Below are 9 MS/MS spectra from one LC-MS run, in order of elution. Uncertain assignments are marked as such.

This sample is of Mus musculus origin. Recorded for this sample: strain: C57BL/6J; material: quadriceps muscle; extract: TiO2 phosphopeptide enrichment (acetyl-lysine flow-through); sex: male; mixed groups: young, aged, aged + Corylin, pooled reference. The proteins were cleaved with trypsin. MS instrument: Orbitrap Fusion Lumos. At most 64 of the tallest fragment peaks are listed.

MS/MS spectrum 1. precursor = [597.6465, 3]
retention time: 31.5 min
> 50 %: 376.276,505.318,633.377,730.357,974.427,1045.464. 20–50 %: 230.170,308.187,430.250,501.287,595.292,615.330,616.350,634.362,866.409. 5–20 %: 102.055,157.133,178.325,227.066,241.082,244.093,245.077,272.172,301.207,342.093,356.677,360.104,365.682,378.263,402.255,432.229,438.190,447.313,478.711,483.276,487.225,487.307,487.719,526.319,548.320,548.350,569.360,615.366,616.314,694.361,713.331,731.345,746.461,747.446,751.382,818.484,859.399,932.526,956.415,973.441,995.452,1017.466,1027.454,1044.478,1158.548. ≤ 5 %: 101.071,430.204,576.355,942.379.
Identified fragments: Q immonium at 101.071; E immonium at 102.055; cleaved tag at 230.170; internal-DQ(+0.98) at 245.077; b1 at 301.207; y3-18^2 at 308.187; internal-DQ(+0.98)D at 360.104; y1 at 376.276; a2 at 402.255; b2 at 430.250; b3-18 at 483.276; y2-18 at 487.307; b3 at 501.287; y2 at 505.318; b4 at 615.330; y3-18 at 615.366; y3-17 at 616.350; y3 at 633.377; b5-17 at 713.331; b5 at 730.357; y4 at 746.461; b6 at 859.399; y6 at 932.526; b7-18 at 956.415; b7 at 974.427; a8 at 1017.466; b8-18 at 1027.454; b8 at 1045.464; b9 at 1158.548
Top hit: (+229.16)-AEANDQ(+0.98)DAIQEK(+229.16)
Confidence: 95%
Intensity explained: 68%; Taxon: Mus musculus; Residues whose order the peaks leave open: none

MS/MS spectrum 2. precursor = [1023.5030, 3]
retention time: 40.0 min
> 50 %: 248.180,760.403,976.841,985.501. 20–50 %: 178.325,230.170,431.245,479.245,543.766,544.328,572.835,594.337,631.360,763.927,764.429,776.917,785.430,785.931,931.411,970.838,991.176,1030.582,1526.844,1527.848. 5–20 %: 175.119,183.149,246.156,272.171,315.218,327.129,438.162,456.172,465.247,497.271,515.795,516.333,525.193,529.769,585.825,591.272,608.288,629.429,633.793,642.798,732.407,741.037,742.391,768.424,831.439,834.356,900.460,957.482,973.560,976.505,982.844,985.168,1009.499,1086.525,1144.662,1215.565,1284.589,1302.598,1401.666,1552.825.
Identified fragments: y1 at 175.119; cleaved tag at 230.170; y2 at 272.171; y3^2 at 315.218; b3 at 431.245; y7^2 at 515.795; a4 at 516.333; b4 at 544.328; y3 at 629.429; b5 at 631.360; a6 at 732.407; b6-18 at 742.391; b6 at 760.403; b7 at 831.439; b8-98 at 900.460; b9-98 at 957.482; y6 at 973.560; y7 at 1030.582; b10-98 at 1086.525; b11-98 at 1215.565; b12-98 at 1302.598; b13-98 at 1401.666
Top hit: (+229.16)-GGSISEAS(+79.97)GEESVPLGDRGSQEK(+229.16)PR at M+1
Confidence: 75%
Runners-up: (+229.16)-GGSISEASGEES(+79.97)VPLGDRGSQ(+0.98)EK(+229.16)PR, probability 20%
Taxon: Mus musculus

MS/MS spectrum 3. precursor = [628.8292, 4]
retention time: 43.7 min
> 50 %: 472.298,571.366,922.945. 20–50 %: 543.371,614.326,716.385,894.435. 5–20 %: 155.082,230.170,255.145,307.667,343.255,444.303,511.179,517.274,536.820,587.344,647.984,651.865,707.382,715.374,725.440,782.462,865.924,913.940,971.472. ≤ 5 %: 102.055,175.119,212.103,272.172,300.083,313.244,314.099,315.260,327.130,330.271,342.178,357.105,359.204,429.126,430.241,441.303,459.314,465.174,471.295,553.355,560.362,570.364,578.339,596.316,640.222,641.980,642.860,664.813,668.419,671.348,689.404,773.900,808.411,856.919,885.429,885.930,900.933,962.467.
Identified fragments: E immonium at 102.055; internal-PG at 155.082; y1 at 175.119; internal-PGG at 212.103; cleaved tag at 230.170; y2-17 at 255.145; y2 at 272.172; y6^2 at 307.667; a1 at 315.260; internal-PGGD at 327.130; y3-17 at 342.178; b1 at 343.255; y3 at 359.204; y4 at 430.241; internal-TK(+229.16)-18 at 441.303; internal-TK(+229.16) at 459.314; y5 at 517.274; y8^2 at 536.820; b3 at 553.355; internal-TK(+229.16)T at 560.362; y9-18^2 at 578.339; y9^2 at 587.344; y6-18 at 596.316; y6 at 614.326; y10-18^2 at 642.860; y10^2 at 651.865; internal-ETK(+229.16)T at 689.404; y11-18^2 at 707.382; y7 at 715.374; y11^2 at 716.385; y12^2 at 773.900; y13-18^2 at 808.411; y14-18^2 at 865.924; y15-18^2 at 894.435; y16-18^2 at 922.945; y17-18^2 at 971.472
Top hit: (+229.16)-LQ(-17.03)VPGGDSDEETK(+229.16)TPSASPR
Confidence: 70%

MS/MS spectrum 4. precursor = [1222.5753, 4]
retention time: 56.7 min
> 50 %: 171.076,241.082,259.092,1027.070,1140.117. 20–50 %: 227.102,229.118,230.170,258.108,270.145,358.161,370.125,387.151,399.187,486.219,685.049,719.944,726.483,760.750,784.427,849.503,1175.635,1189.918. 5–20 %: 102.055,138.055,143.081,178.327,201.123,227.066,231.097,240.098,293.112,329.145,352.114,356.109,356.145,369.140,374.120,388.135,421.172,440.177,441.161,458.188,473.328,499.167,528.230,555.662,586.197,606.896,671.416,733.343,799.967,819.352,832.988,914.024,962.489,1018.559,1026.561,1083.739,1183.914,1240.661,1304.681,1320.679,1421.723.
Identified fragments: E immonium at 102.055; cleaved tag at 230.170; y2 at 473.328; y6^2 at 606.896; y7^2 at 671.416; y4 at 726.483; y9^2 at 799.967; y10^2 at 849.503; y11^2 at 914.024; y5 at 1083.739
Top hit: (+229.16)-MSDEETEQVEEQYEEEEEAQEEEEVQEEEK(+229.16)PRPK(+229.16) at M+2
Confidence: 55%

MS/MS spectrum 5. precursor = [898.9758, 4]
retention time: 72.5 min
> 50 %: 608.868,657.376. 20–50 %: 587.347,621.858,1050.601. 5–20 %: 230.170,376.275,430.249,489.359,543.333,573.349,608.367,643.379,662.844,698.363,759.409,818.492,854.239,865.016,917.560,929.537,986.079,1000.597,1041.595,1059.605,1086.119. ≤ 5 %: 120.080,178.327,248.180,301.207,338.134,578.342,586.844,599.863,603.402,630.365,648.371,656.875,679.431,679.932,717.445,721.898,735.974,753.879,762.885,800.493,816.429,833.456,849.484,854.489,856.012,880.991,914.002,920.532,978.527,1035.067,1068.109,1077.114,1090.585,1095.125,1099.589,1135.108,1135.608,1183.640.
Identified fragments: cleaved tag at 230.170; b1 at 301.207; y1 at 376.275; b2 at 430.249; y2 at 489.359; b3 at 543.333; b7-18^2 at 578.342; b7^2 at 587.347; y3 at 603.402; b4 at 630.365; y8-98^2 at 679.431; y8-98^2 iso1 at 679.932; y4 at 717.445; y9-98^2 at 735.974; b5 at 759.409; b6 at 816.429; y5 at 818.492; y10^2 at 849.484; y11-98^2 at 865.016; y11^2 at 914.002; y6 at 917.560; y12-98^2 at 929.537; y12^2 at 978.527; y13-98^2 at 986.079; y7-98 at 1000.597; y13^2 at 1035.067; y14-98^2 at 1050.601; y15-98^2 at 1086.119; y14-18^2 at 1090.585; y14^2 at 1099.589; y15^2 at 1135.108; y15^2 iso1 at 1135.608
Top hit: (+229.16)-AELSEGK(+229.16)C(+45.99)AELEEELK(+229.16)T(+79.97)VTNNLK(+229.16) at M+2
Confidence: 99%
Intensity explained: 47%; Taxon: Mus musculus; Residues whose order the peaks leave open: E14-T17

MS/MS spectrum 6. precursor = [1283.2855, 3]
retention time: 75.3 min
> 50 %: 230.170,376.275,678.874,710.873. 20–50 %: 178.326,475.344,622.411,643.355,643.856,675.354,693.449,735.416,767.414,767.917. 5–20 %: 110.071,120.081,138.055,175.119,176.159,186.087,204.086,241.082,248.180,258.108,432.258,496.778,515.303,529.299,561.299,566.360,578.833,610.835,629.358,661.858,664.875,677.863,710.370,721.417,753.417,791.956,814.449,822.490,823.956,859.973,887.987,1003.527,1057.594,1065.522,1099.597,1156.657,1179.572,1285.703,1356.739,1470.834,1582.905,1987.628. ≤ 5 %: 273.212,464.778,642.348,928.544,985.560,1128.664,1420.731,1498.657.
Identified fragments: F immonium at 120.081; internal-GQ at 186.087; cleaved tag at 230.170; internal-QE at 258.108; y1 at 376.275; b3^2 at 432.258; y2 at 475.344; b4^2 at 496.778; b5^2 at 561.299; b6^2 at 610.835; y3 at 622.411; b7^2 at 675.354; y4 at 693.449; b8^2 at 710.873; b9^2 at 767.414; b9^2 iso1 at 767.917; y5 at 822.490; b10^2 at 823.956; b12^2 at 887.987; b4-64 at 928.544; b5-64 at 1057.594; y6 at 1065.522; b6-64 at 1156.657; y7 at 1179.572; b7-64 at 1285.703; b8-64 at 1356.739; b8 at 1420.731; y10 at 1498.657; b10-64 at 1582.905
Top hit: (+229.16)-M(+15.99)K(+229.16)EEEVEALLAGQEDSNGC(+45.99)INY(+79.97)EAFVK(+229.16) at M+2
Confidence: 60%
Runners-up: (+229.16)-M(+15.99)K(+229.16)EEEVEALLAGQEDSN(+0.98)GC(+45.99)INY(+79.97)EAFVK(+229.16) at M+1, probability 25%; (+229.16)-M(+15.99)K(+229.16)EEEVEALLAGQEDS(+79.97)NGC(+45.99)INYEAFVK(+229.16) at M+2, probability 10%
Taxon: Mus musculus

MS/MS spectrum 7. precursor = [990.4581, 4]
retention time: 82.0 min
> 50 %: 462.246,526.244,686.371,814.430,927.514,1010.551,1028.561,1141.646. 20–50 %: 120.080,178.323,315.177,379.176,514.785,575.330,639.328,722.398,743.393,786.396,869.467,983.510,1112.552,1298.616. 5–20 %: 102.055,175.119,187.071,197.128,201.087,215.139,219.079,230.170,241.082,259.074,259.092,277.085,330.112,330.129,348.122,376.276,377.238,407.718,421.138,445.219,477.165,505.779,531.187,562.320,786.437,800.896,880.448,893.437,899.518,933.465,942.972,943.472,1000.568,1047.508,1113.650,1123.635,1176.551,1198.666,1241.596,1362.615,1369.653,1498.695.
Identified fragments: E immonium at 102.055; F immonium at 120.080; y1 at 175.119; cleaved tag at 230.170; y3-64 at 315.177; b1 at 377.238; y3 at 379.176; y4-64 at 462.246; y4 at 526.244; y5-64 at 575.330; y5 at 639.328; y6-64 at 722.398; y6 at 786.396; y7-64 at 869.467; y7 at 933.465; y8-64 at 983.510; y8 at 1047.508; y9-64 at 1112.552; y9 at 1176.551; y10-64 at 1241.596; y11-64 at 1298.616; y11 at 1362.615; y12-64 at 1369.653; y13-64 at 1498.695
Top hit: (+229.16)-FMLN(+0.98)GALTIGTMDGANVEMAEEAGEENFFIFGM(+15.99)R
Confidence: 70%
Runners-up: (+229.16)-FMLNGALTIGTMDGANVEMAEEAGEENFFIFGM(+15.99)R at M+1, probability 10%; (+229.16)-FMLNGALTIGTMDGAN(+0.98)VEMAEEAGEENFFIFGM(+15.99)R, probability 10%

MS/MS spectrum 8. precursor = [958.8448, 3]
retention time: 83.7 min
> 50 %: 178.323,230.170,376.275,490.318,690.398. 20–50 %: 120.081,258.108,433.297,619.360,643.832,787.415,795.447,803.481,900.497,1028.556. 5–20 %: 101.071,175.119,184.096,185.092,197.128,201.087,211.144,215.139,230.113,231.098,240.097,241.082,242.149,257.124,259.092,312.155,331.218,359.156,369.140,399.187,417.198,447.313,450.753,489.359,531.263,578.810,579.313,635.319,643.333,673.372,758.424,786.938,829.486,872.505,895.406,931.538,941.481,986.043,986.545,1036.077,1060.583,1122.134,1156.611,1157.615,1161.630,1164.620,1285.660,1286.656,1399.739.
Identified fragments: Q immonium at 101.071; internal-LT-18 at 197.128; internal-AE at 201.087; internal-LT at 215.139; internal-QE-28 at 230.113; cleaved tag at 230.170; internal-TE at 231.098; internal-QE-18 at 240.097; internal-LQ at 242.149; internal-QQ at 257.124; internal-QE at 258.108; a1 at 331.218; internal-TEQ at 359.156; y1 at 376.275; internal-SDLT at 417.198; y2 at 433.297; b5^2 at 450.753; y3 at 490.318; b7^2 at 578.810; b7^2 iso1 at 579.313; y4 at 619.360; b8^2 at 643.333; b3 at 673.372; y5 at 690.398; b4 at 787.415; y6 at 803.481; a5 at 872.505; b5 at 900.497; y7 at 931.538; b6 at 1028.556; y8 at 1060.583; b7 at 1156.611; b7 iso1 at 1157.615; y9 at 1161.630; b8 at 1285.660; b8 iso1 at 1286.656
Top hit: (+229.16)-ENK(+72.02)NLQQEISDLTEQIAEGGK(+229.16)
Confidence: 75%

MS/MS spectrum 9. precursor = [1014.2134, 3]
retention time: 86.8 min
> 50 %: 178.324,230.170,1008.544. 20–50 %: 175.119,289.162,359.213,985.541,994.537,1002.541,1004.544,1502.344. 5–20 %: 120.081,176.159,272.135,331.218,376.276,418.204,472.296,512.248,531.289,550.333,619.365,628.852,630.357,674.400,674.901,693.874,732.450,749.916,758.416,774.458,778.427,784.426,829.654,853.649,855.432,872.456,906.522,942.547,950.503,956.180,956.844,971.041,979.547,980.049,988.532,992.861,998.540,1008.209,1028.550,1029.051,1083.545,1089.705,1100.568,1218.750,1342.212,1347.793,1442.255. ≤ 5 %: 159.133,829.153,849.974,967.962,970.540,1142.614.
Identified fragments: no assignments
Top hit: unknown